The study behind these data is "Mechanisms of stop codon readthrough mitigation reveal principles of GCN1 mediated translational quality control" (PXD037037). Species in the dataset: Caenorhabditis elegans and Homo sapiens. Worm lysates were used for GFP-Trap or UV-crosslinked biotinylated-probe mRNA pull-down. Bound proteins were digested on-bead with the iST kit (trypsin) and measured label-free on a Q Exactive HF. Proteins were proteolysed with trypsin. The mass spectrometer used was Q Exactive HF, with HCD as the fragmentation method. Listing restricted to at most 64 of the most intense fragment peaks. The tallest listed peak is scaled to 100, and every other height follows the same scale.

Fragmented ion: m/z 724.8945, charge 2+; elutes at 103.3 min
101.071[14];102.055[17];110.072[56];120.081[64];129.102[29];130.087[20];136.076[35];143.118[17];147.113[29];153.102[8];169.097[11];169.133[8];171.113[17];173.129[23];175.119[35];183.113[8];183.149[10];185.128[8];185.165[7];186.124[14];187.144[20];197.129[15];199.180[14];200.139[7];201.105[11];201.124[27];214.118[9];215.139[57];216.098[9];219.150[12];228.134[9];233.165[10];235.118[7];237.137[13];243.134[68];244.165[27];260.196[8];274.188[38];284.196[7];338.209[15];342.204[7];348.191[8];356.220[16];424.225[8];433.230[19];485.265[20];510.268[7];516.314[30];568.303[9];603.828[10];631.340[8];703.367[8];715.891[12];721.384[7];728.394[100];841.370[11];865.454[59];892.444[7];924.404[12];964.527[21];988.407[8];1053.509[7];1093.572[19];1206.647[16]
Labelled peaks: y1 +R = 175.12, y2 +V = 274.19, y4 +IE = 516.31, y5 +D = 631.34, y6 +P = 728.39, y7 +H = 865.45, y7++ = 433.23, y8 +V = 964.53, y9 +E = 1093.57, y10 +L = 1206.65, y10++ = 603.83, b2 +EI = 243.13, b3 +L = 356.22, b4 +E = 485.27, b6 +VH = 721.38, y7-H2O++ = 424.23, b3-H2O = 338.21, a1 = 102.06, a2 = 215.14, parent-H2O++ = 715.89, internal HP = 235.12, internal VH = 237.14, internal LEV = 342.20, immonium H = 110.07
Call: EILEVHPDIEVR
P(correct): 0.99
Lower-ranked matches: none
Molecular formula: C64H105N17O21
Theoretical neutral mass: 1447.7671 Da
Error: +5.1 ppm
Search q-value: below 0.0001
Protein: Putative steroid dehydrogenase 1 (stdh-1, Q17703)
Neutral mass: 1447.774 Da
Order not shown by the fragments: E1-I2, I9-E10